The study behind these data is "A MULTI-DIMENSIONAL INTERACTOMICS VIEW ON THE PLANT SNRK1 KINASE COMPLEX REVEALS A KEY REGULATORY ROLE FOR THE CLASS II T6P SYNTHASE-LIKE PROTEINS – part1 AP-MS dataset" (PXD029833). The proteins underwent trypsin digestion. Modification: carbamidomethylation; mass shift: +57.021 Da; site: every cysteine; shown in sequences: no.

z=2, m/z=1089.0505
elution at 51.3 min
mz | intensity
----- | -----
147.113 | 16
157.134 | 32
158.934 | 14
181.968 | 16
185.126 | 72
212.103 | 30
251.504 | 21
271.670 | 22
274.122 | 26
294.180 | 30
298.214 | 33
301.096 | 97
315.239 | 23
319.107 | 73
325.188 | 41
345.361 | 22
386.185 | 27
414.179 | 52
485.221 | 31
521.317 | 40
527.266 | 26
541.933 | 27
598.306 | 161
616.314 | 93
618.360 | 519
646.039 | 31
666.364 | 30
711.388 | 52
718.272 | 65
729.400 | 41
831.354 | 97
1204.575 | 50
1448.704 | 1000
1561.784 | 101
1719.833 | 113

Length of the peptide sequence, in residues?
It contains 19 residues.

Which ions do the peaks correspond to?
mz,ion
147.113,y1
157.134,a2
185.126,b2
212.103,PN internal
274.122,LC internal
294.180,y2
298.214,b3
301.096,CGT-H2O internal
319.107,CGT internal
325.188,NIP internal
521.317,y4
598.306,b6-H2O
616.314,b6
618.360,y5
711.388,b7-H2O
718.272,PFDDEN internal
729.400,b7
1204.575,y10
1448.704,y12
1561.784,y13
1719.833,y15

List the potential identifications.
ALLCGTLPFDDENIPNLFK
Confidence: firm
Lower-ranked matches: nothing close

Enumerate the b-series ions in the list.
b2, b3, b6 and b7.

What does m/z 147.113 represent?
The annotation at m/z 147.113 is y1, which stands for the last residue (K), charge 1+.